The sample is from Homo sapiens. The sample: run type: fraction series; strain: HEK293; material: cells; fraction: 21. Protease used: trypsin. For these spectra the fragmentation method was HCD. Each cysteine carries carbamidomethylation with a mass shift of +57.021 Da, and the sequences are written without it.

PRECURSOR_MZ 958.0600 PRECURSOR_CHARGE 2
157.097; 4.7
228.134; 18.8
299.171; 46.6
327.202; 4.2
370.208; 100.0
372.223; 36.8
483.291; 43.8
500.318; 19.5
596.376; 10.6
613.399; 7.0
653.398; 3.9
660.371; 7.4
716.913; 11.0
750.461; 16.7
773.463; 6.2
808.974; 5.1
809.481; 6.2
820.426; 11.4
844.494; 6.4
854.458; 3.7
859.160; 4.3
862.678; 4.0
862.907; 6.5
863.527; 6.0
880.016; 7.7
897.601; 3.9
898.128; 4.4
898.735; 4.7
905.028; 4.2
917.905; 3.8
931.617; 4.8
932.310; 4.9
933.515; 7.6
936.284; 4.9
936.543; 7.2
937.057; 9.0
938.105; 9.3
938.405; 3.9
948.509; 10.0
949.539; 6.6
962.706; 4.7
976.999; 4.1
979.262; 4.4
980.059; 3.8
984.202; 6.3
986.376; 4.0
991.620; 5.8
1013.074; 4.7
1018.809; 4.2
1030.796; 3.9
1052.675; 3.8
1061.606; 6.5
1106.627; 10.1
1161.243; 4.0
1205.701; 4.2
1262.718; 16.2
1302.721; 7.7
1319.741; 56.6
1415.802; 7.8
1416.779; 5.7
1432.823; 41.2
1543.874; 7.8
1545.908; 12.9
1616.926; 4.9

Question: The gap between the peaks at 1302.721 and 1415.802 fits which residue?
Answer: The residue matching the gap of 113.081 is leucine or isoleucine (L/I), residue mass 113.084.

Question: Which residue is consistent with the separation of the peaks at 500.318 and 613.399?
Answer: Here the gap is 113.081, a match for leucine or isoleucine (L/I) with its residue mass of 113.084.

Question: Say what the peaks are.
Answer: 157.097 is b1; 228.134 is b2; 299.171 is b3; 327.202 is internal AAAI; 370.208 is b4; 372.223 is y4; 483.291 is b5; 500.318 is y5; 596.376 is b6; 613.399 is y6; 653.398 is b7; 660.371 is y13++; 716.913 is y14++; 750.461 is y7; 773.463 is y15++; 808.974 is y16++; 809.481 is b9; 844.494 is y17++; 880.016 is y18++; 949.539 is precursor-NH3++; 1106.627 is y10; 1205.701 is y11; 1262.718 is y12; 1302.721 is b13; 1319.741 is y13; 1415.802 is b14; 1432.823 is y14; 1543.874 is b15; 1545.908 is y15; 1616.926 is y16

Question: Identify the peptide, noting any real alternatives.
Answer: (+43.01)-LAAAILGGVDQIHIKPGAK
Match probability: 99%
Lower-ranked matches: none

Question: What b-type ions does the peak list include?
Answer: b1, b2, b3, b4, b5, b6, b7, b9, b13, b14 and b15.